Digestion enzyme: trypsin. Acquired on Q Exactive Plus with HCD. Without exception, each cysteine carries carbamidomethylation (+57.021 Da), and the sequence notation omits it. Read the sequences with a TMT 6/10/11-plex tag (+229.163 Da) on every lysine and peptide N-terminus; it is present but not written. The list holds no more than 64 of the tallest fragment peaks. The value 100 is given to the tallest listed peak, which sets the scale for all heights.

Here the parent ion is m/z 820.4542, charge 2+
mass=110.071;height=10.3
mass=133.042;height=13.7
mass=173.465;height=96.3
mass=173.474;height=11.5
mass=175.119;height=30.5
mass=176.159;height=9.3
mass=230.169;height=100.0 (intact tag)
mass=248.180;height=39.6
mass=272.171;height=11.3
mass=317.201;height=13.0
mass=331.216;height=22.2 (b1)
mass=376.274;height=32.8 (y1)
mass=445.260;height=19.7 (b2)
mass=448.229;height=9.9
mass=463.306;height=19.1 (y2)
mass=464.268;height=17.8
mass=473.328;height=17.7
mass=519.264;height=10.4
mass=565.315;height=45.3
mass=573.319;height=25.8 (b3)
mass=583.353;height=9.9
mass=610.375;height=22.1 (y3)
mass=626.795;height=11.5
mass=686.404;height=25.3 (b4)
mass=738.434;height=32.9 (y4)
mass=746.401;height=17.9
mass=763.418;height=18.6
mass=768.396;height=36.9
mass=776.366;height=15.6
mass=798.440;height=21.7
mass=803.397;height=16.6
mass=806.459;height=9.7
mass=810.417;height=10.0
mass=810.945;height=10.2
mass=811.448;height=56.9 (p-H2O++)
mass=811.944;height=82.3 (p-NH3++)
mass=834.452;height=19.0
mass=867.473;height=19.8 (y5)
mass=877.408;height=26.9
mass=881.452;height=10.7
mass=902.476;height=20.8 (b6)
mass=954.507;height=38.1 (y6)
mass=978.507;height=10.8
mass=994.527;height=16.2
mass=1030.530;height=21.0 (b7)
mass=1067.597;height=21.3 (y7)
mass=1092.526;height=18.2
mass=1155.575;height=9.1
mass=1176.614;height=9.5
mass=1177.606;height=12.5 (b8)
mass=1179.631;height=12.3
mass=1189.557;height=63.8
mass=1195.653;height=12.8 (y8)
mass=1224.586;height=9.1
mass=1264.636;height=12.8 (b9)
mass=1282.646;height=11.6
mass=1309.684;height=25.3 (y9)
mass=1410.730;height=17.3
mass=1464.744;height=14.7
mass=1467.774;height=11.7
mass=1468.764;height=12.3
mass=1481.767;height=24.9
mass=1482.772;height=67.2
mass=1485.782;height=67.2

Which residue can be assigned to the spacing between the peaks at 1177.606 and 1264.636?
The gap comes to 87.030. The residue that fits is serine (S), residue mass 87.032.

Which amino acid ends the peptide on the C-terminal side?
Residue: lysine (K).

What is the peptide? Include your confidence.
1. TNQLSEQFSK - high

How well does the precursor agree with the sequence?
m/z (calc) = 820.4564; error = -2.7 ppm.